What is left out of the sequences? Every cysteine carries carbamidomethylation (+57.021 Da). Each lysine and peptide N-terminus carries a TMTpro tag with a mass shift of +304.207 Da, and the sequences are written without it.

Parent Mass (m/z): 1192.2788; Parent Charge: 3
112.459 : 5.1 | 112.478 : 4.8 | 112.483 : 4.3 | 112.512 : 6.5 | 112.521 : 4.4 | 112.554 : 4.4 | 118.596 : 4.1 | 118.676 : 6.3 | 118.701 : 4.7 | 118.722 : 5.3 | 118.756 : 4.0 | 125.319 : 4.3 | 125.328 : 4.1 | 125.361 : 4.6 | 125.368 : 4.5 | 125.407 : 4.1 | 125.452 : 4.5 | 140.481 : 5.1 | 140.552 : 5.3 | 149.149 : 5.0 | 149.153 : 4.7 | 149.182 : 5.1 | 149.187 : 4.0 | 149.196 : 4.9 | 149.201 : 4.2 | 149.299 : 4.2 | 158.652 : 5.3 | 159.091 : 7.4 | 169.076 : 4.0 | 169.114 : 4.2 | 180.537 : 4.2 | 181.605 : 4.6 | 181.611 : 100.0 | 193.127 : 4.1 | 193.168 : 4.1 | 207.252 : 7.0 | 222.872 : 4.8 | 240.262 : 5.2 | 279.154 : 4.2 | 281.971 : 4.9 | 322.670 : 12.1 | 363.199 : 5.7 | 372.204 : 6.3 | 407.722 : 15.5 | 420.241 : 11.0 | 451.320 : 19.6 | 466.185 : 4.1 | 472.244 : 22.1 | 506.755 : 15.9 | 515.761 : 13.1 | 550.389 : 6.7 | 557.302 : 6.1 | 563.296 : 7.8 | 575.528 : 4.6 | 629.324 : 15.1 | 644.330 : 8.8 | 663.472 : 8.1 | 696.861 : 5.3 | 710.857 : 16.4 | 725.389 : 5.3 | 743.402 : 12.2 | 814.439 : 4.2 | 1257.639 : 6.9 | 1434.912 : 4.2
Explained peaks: y1 = 451.320; y2 = 550.389; y3 = 663.472; b1 = 420.241; b2 = 557.302; b2++ = 279.154; b3 = 644.330; b3++ = 322.670; b4 = 743.402; b4++ = 372.204; b5 = 814.439; b5++ = 407.722; b6++ = 472.244; b7++ = 515.761; b9 = 1257.639; b9++ = 629.324; b10++ = 710.857; b4-H2O = 725.389; b4-H2O++ = 363.199; b7-H2O++ = 506.755; b8-H2O++ = 563.296; W immonium = 159.091
Matches:
1. DHSVAESLNYVASWNMSMLQTQDLVK (very likely)
Explained intensity: 44%
Bonds covered: 12 of 25
Precursor neutral mass: 3573.815 Da
Order not shown by the fragments: L8-N9, V11-D23

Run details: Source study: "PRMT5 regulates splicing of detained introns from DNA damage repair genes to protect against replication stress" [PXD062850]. Source species: Homo sapiens. Recorded for this sample: material: Merkel cell carcinoma cells. Protein digestion was performed with trypsin. Instrument = Orbitrap Eclipse; fragmentation = HCD.